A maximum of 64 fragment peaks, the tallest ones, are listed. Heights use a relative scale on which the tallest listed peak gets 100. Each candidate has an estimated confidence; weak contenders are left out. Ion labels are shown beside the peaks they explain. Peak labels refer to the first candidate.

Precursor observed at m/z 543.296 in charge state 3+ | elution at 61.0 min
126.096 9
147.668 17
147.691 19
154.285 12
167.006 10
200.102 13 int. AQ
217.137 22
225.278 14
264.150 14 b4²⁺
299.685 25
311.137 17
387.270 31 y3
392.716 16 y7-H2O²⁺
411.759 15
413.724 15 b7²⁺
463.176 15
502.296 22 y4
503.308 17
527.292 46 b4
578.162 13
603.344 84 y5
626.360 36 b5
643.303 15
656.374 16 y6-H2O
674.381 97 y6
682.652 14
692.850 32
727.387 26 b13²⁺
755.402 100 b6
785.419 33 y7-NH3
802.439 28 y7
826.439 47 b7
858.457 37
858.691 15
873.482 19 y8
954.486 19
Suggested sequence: LRQEVEAQATDVLR [99%]
Calculated mass: 1626.8689 Da | Cleavages seen: 9 of 13 | Observed mass: 1626.866 Da | Residues whose order the peaks leave open: L1-E4, V12-L13

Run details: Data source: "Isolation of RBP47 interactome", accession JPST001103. Source species: Arabidopsis thaliana. Digestion enzyme: trypsin. Acquisition was done on LTQ Orbitrap.